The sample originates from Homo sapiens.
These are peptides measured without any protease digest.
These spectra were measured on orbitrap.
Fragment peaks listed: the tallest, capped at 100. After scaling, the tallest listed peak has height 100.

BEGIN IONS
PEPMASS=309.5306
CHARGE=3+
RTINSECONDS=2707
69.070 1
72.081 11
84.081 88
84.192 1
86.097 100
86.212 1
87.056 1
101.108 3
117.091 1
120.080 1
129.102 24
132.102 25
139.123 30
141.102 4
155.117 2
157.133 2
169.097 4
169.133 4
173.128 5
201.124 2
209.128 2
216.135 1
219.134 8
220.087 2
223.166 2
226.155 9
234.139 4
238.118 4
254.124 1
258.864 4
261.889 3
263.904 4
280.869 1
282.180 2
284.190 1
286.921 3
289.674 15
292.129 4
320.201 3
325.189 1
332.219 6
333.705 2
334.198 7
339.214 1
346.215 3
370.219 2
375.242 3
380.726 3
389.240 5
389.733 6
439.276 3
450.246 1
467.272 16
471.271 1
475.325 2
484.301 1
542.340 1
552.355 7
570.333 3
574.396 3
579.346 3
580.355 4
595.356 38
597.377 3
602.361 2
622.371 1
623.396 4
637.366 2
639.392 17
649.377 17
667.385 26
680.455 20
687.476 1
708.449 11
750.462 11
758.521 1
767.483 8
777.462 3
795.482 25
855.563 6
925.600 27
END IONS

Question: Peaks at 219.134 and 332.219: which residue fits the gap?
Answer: Gap 113.085: leucine or isoleucine (L/I), residue mass 113.084.

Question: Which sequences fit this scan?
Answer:
* KPVNRISL	0.98

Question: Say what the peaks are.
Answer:
132.10	y1
219.13	y2
332.22	y3
602.36	y5
226.16	b2
708.45	b6
795.48	b7
201.12	y2-H2O
209.13	b2-NH3
289.67	b5-NH3(2+)
346.22	b6-NH3(2+)
389.24	b7-H2O(2+)
389.73	b7-NH3(2+)
101.11	a1
680.46	a6
767.48	a7
370.22	int. VNR
467.27	int. PVNR
580.36	int. PVNRI
667.39	int. PVNRIS
72.08	immonium V
84.08	immonium K-NH3
86.10	immonium L/I
87.06	immonium N